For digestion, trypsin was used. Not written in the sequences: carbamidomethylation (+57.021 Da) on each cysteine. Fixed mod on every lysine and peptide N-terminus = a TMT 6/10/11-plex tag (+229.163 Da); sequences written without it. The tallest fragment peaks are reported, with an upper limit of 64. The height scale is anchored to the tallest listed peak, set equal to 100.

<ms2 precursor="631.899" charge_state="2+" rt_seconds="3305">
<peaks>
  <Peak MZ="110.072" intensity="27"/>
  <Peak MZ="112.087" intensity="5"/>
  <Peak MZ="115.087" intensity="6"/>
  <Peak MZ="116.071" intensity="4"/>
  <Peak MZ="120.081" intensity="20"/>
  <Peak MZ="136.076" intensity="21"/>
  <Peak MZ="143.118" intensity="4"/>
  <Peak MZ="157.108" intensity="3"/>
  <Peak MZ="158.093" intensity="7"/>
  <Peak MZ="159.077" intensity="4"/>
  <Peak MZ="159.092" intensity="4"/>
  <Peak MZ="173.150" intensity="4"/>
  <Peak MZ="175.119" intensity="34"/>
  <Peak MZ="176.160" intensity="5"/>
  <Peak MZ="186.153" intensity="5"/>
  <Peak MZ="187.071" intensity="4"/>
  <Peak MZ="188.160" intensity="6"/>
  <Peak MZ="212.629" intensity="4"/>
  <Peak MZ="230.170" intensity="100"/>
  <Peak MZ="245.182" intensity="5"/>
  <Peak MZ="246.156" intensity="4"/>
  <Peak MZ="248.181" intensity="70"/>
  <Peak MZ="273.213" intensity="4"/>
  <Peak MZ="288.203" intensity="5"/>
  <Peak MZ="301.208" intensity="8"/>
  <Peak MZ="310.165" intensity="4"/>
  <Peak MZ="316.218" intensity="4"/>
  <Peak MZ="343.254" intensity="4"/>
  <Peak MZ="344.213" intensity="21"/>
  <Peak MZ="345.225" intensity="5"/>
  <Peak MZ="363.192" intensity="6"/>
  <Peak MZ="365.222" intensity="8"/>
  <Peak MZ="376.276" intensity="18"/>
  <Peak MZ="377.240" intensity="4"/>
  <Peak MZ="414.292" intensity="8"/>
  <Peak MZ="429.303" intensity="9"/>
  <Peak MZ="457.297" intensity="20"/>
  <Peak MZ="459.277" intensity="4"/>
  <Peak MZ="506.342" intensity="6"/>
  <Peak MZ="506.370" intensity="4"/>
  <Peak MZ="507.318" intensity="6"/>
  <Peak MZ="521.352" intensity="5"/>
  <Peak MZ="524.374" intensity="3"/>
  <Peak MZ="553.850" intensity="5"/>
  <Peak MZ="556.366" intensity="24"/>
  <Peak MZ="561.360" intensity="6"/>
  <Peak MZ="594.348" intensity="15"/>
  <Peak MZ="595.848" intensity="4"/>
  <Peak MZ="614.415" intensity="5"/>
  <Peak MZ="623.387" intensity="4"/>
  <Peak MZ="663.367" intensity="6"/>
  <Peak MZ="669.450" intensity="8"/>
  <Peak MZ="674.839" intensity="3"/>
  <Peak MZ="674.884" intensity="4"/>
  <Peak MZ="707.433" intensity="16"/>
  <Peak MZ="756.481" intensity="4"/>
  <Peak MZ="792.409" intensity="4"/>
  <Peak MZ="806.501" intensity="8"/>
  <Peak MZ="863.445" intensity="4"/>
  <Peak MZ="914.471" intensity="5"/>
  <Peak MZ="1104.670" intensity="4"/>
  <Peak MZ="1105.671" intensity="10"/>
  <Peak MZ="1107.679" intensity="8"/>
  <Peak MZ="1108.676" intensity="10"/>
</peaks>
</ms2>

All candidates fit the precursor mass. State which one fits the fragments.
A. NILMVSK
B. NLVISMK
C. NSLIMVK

B: NLVISMK. Ion matches (b and y): 4 for A, 10 for B and 2 for C.

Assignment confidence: 99%
Identified fragments:
376.28,y1
507.32,y2
594.35,y3
707.43,y4
806.50,y5
344.21,b1
457.30,b2
556.37,b3
669.45,b4
756.48,b5
316.22,a1
429.30,a2
623.39,parent-NH3++
230.17,tag ion